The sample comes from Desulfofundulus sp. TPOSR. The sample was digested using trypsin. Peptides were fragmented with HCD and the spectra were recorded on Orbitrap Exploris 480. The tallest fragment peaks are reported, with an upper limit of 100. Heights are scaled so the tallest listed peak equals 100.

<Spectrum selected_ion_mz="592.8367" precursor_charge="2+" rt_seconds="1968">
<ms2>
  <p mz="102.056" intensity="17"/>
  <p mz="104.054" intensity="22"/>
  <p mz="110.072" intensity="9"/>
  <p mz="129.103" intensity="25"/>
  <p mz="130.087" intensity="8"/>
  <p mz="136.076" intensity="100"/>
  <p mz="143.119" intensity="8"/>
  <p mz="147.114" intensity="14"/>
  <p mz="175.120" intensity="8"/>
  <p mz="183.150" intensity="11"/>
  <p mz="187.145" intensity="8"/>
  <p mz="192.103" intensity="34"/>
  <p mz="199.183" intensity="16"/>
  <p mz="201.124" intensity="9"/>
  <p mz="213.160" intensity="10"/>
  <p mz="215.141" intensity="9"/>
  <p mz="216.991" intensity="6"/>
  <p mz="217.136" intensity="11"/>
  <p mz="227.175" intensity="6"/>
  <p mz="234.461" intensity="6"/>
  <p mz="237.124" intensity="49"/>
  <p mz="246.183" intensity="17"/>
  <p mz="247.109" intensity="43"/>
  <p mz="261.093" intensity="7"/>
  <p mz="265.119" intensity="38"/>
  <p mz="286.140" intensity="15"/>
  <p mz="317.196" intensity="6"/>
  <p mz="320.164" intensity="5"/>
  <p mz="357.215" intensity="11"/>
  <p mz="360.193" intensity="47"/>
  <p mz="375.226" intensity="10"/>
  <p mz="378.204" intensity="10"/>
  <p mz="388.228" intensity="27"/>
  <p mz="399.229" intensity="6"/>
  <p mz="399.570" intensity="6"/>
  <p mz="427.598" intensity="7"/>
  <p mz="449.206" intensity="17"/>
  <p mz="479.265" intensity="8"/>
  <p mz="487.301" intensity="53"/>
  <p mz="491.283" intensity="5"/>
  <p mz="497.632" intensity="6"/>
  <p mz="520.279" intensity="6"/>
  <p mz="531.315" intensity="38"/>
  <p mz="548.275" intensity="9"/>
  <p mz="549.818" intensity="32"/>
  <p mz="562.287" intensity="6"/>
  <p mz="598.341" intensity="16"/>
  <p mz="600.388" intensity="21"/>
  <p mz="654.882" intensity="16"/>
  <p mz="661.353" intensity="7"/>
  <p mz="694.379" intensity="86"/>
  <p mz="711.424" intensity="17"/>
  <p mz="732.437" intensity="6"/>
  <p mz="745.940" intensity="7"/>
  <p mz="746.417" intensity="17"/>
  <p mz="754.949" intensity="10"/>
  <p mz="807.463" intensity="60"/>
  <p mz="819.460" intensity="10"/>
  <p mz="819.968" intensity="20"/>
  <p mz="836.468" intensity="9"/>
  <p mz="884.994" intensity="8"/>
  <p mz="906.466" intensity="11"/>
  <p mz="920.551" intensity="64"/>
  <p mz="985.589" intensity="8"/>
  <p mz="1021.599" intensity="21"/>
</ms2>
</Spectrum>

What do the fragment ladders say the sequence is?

A precursor at m/z 592.8367 with charge 2+ means a neutral mass of 1183.659 Da.

y ladder, starting at 19.018 for water plus a proton, read from the C-terminus:
y1 147.114: +128.096 = K
y2 246.183: +99.069 = V
y3 375.226: +129.043 = E
y ion 531.315: +156.089 = perhaps R, or G + V (order unknown)
y ion 694.379: +163.064 = Y
y ion 807.463: +113.084 = L/I
y ion 920.551: +113.088 = L/I
y ion 1021.599: +101.048 = T
Difference between MH+ and the last y ion: 163.07 = Y

The b-ion series, read from the N-terminus, with a start of 1.007 (one proton):
b2 265.119: +264.112 = perhaps T + Y (order unknown)
b3 378.204: +113.085 = L/I
b4 491.283: +113.079 = L/I

These singly charged ions give only part of the sequence: YTLLY<gap 156.089>EVK. L stands for leucine or isoleucine, which have the same mass.

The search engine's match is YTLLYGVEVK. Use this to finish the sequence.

156.089 Da is GV, whose residues add up to 156.090.
Calculated mass 1183.649 Da; observed 1183.659 Da.

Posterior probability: 0.99
Identified fragments: immonium E at 102.056, y1-H2O at 129.103, y1-NH3 at 130.087, immonium Y at 136.076, y1 at 147.114, internal TL-CO at 187.145, internal LL-CO at 199.183, internal TL at 215.141, internal LL at 227.175, a2 at 237.124, y2 at 246.183, b2-H2O at 247.109, b2 at 265.119, internal GVE at 286.140, internal YGV at 320.164, y3-H2O at 357.215, b3-H2O at 360.193, y3 at 375.226, b3 at 378.204, internal YGVE at 449.206, b4 at 491.283, y5 at 531.315, y6 at 694.379, y7 at 807.463, y8 at 920.551, y9 at 1021.599